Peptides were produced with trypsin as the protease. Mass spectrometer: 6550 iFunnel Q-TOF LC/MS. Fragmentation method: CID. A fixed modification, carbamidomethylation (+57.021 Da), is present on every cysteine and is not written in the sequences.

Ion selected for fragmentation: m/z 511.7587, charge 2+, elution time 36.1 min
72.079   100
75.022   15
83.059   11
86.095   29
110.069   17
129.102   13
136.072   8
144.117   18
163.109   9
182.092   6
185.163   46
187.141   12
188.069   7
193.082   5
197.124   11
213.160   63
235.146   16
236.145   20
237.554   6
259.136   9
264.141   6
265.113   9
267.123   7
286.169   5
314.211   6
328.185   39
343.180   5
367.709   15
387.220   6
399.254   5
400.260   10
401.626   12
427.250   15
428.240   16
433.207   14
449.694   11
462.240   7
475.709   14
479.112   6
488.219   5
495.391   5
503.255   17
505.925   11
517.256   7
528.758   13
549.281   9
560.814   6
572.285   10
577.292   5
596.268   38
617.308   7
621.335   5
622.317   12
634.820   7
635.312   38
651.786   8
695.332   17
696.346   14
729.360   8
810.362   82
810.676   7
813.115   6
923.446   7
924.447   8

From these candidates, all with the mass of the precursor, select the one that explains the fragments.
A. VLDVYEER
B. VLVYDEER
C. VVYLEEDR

Answer: A, VLDVYEER.

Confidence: 99%
Fragment matches:
| m/z | ion |
|---|---|
| 72.079 | Imm-V |
| 86.095 | Imm-L/I |
| 185.163 | a2 |
| 213.160 | b2 |
| 328.185 | b3 |
| 427.250 | b4 |
| 433.207 | y3 |
| 596.268 | y4 |
| 695.332 | y5 |
| 810.362 | y6 |
| 923.446 | y7 |
| 924.447 | y7 13C |